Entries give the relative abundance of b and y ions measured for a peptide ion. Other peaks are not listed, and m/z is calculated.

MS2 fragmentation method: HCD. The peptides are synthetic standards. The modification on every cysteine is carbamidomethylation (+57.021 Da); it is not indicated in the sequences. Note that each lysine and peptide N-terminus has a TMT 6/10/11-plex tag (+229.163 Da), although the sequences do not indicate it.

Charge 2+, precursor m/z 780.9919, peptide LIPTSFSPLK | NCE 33
343.254 [699][b1]  376.276 [210][y1]
456.338 [999][b2]  489.360 [10][y2]
553.326 [30][y8++]  586.413 [330][y3]
609.868 [60][y9++]  654.439 [40][b4]
673.445 [170][y4]  741.471 [60][b5]
820.513 [60][y5]  888.539 [50][b6]
907.545 [60][y6]  975.571 [80][b7]
1008.593 [40][y7]  1105.646 [549][y8]
1185.708 [30][b9]  1218.729 [100][y9]

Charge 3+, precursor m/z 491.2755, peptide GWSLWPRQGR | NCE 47
175.119 [290][y1]  232.140 [100][y2]
287.192 [340][b1]  307.180 [90][y5++]
360.199 [200][y3]  400.220 [30][y6++]
456.762 [20][y7++]  473.271 [500][b2]
500.278 [50][y8++]  560.303 [999][b3]
593.317 [10][y9++]  613.353 [70][y5]
649.354 [10][b9++]  673.387 [170][b4]
799.432 [20][y6]  859.466 [20][b5]

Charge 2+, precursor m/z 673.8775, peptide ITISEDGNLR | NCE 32
175.119 [270][y1]  288.203 [40][y2]
343.254 [350][b1]  444.302 [220][b2]
459.267 [999][y4]  557.386 [180][b3]
574.294 [150][y5]  644.418 [100][b4]
703.337 [40][y6]  773.461 [140][b5]
790.369 [180][y7]  888.488 [579][b6]
903.453 [130][y8]  945.509 [110][b7]
1004.501 [609][y9]  1059.552 [240][b8]
1172.636 [110][b9]

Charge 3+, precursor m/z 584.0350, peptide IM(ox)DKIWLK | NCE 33
343.254 [91][b1]  376.276 [182][y1]
489.360 [91][y2]  538.333 [91][b5++]
573.394 [999][y5++]  605.317 [182][b3]
675.439 [91][y3]

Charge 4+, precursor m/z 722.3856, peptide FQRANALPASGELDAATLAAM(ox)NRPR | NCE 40
175.119 [180][y1]  214.640 [10][y3++]
271.662 [70][y4++]  272.172 [330][y2]
331.203 [80][b3++]  366.721 [20][b4++]
377.239 [80][b1]  380.698 [10][y6++]
423.743 [170][b5++]  459.261 [340][b6++]
505.297 [70][b2]  515.803 [559][b7++]
542.316 [80][y4]  564.330 [150][b8++]
587.297 [10][y17+++]  594.319 [110][y11++]
599.848 [330][b9++]  643.364 [250][b10++]
651.833 [20][y12++]  661.398 [30][b3]
671.875 [410][b11++]  736.396 [999][b12++]
760.388 [50][y6]  792.938 [120][b13++]
837.435 [30][y24+++]  844.923 [30][y16++]
846.478 [110][b5]  850.452 [739][b14++]
885.970 [180][b15++]  917.515 [150][b6]
921.489 [170][b16++]  928.968 [50][y18++]
944.509 [30][y8]  972.013 [50][b17++]
1028.555 [50][b18++]  1030.599 [310][b7]
1045.557 [20][y9]  1099.592 [30][b20++]
1198.689 [40][b9]  1471.786 [30][b12]
1544.785 [30][y14]

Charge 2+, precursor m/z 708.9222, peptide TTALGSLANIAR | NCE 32
175.119 [979][y1]  246.156 [130][y2]
331.218 [739][b1]  359.240 [80][y3]
432.266 [470][b2]  473.283 [200][y4]
503.303 [799][b3]  544.320 [130][y5]
616.387 [689][b4]  657.404 [150][y6]
673.408 [310][b5]  744.436 [190][y7]
760.440 [649][b6]  801.458 [999][y8]
873.524 [370][b7]  914.542 [579][y9]
944.561 [450][b8]  985.579 [519][y10]
1058.604 [669][b9]  1086.627 [939][y11]
1171.688 [250][b10]  1242.725 [400][b11]

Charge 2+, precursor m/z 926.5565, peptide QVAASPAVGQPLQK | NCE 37
358.229 [869][b1]  376.276 [340][y1]
457.297 [519][b2]  504.334 [300][y2]
528.334 [609][b3]  599.371 [579][b4]
617.418 [50][y3]  686.403 [519][b5]
714.471 [999][y4]  783.456 [10][b6]
842.530 [50][y5]  854.493 [230][b7]
899.551 [260][y6]  953.562 [120][b8]
998.620 [90][y7]  1010.583 [90][b9]
1069.657 [30][y8]  1138.642 [130][b10]
1166.709 [220][y9]  1253.741 [80][y10]
1324.779 [40][y11]  1348.779 [10][b12]
1395.816 [40][y12]  1476.837 [10][b13]
1494.884 [30][y13]

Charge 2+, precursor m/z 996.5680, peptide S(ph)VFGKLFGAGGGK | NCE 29
376.276 [330][y1]  397.169 [370][b1]
433.297 [170][y2]  490.319 [340][y3]
547.340 [579][y4]  618.377 [230][y5]
643.305 [250][b3]  675.399 [999][y6]
700.327 [110][b4]  748.953 [330][y11++]
798.487 [759][y12++]  822.467 [619][y7]
935.551 [589][y8]  1057.585 [130][b5]
1292.809 [100][y9]  1317.737 [100][b7]
1349.831 [320][y10]  1496.899 [230][y11]
1595.967 [110][y12]

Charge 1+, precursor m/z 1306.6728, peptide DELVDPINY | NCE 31
296.124 [10][y2]  345.197 [50][b1]
474.240 [160][b2]  506.261 [20][y4]
587.324 [260][b3]  686.392 [210][b4]
801.419 [999][b5]  898.472 [50][b6]
1011.556 [60][b7]  1125.599 [30][b8]

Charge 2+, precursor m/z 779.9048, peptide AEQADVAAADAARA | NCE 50
246.156 [150][y2]  301.207 [440][b1]
317.193 [679][y3]  388.230 [609][y4]
408.222 [20][y9++]  430.250 [430][b2]
503.257 [40][y5]  558.308 [260][b3]
574.294 [40][y6]  629.346 [120][b4]
645.331 [50][y7]  716.369 [30][y8]
744.373 [999][b5]  815.437 [100][y9]
843.441 [110][b6]  914.478 [60][b7]
930.464 [10][y10]  985.515 [20][b8]